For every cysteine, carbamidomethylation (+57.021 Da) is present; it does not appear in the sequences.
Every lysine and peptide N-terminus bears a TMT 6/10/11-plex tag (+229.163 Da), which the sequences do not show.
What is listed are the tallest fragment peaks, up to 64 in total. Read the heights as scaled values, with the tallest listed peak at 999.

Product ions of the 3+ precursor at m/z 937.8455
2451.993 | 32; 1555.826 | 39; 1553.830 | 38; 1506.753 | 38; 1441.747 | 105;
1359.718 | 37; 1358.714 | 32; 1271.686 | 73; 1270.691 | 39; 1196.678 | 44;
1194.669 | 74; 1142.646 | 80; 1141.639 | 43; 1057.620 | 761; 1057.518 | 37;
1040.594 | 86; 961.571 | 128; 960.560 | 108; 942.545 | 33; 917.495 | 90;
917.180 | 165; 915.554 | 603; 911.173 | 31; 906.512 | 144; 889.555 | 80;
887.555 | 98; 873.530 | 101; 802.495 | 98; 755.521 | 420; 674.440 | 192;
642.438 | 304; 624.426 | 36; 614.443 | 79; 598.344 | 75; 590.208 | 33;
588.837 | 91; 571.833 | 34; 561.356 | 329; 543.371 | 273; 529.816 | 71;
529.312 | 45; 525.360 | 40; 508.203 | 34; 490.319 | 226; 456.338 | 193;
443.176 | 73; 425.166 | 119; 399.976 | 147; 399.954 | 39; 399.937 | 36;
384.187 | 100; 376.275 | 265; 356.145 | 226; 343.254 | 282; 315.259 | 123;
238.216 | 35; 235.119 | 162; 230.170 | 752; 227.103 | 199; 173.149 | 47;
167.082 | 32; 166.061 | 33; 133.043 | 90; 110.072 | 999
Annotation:
- y1, 376.275
- y2, 490.319
- y3, 561.356
- y4, 674.440
- y5, 802.495
- y6, 873.530
- y7, 960.560
- y8, 1057.620
- y8²⁺, 529.312
- y9, 1194.669
- b1, 343.254
- b2, 456.338
- b3, 543.371
- b4, 642.438
- b5, 755.521
- b6, 915.554
- b8, 1141.639
- b9, 1270.691
- y7-H2O, 942.545
- y8-NH3, 1040.594
- y9-H2O²⁺, 588.837
- b3-H2O, 525.360
- b4-H2O, 624.426
- a1, 315.259
- a4, 614.443
- a6, 887.555
- PE internal, 227.103
- HP internal, 235.119
- PEE internal, 356.145
- PSAQ internal, 384.187
- PEES internal, 443.176
- PEESM(ox) internal, 590.208
- imm. H, 110.072
- imm. C(cam), 133.043
- whole tag, 230.170
- y7 M+1, 961.571
Sequence: LLSVLCPEESM(ox)IHPSAQIANK
Posterior probability: 99%
PTMs: oxidation on M11
Elemental formula: C117[13C]8H209N29[15N]2O37S2
Error: +2.5 ppm
Cleavages seen: 17 of 20
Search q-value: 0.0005
Source protein: Translation initiation factor eIF2B subunit gamma (Eif2b3, P70541)
Protein's organism: Rattus norvegicus

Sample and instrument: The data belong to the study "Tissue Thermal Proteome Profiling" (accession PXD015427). Sample: Rattus norvegicus. Digestion: trypsin. The mass spectrometer used was Q Exactive, with HCD as the fragmentation method.